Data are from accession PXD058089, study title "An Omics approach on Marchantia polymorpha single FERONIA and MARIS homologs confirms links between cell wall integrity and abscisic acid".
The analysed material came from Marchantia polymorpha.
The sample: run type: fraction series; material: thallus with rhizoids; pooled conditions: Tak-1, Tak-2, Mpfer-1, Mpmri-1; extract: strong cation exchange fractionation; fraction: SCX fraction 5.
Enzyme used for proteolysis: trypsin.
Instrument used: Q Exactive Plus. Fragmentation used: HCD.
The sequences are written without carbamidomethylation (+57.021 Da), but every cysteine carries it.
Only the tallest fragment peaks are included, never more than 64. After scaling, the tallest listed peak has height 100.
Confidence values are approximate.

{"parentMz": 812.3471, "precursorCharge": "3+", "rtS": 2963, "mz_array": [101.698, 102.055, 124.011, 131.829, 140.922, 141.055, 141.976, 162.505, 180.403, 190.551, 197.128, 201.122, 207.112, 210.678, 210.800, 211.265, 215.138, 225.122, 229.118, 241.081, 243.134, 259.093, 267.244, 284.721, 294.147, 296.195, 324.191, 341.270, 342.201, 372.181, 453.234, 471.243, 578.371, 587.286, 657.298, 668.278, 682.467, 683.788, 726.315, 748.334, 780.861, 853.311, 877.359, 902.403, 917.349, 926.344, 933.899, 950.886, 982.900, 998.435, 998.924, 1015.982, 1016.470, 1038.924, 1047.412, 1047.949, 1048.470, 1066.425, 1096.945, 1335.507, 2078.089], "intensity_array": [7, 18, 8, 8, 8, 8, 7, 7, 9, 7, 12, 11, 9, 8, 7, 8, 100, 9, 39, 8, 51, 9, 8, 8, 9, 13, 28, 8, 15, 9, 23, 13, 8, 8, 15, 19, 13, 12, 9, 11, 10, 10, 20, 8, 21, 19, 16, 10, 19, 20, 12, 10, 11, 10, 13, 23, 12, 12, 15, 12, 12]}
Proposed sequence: EIVEIEEEEGPDGGKS[Phospho]PEHM[Oxidation]K (98%)
Precursor error: -2.2 ppm; Intensity explained: 66%; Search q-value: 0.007; Observed mass: 2434.019 Da; Residues whose order the peaks leave open: E1-I2, G10-D12, G13-S16, P17-H19, M20-K21
Peak identities:
- y2, 294.147
- y5, 657.298
- y9, 1066.425
- y12^2+, 668.278
- y16^2+, 926.344
- y17^2+, 982.900
- y18^2+, 1047.412
- y19^2+, 1096.945
- b2, 243.134
- b3, 342.201
- b4, 471.243
- y6-H3PO4, 726.315
- y14-H3PO4^2+, 748.334
- y15-NH3^2+, 853.311
- y16-H3PO4^2+, 877.359
- y16-H2O^2+, 917.349
- y17-H3PO4^2+, 933.899
- y18-H3PO4^2+, 998.435
- y18-NH3^2+, 1038.924
- y19-H3PO4^2+, 1047.949
- b2-H2O, 225.122
- b3-H2O, 324.191
- b4-H2O, 453.234
- a1, 102.055
- a2, 215.138
- internal VE-CO, 201.122
- internal VE, 229.118
- internal EE-H2O, 241.081
- internal EE, 259.093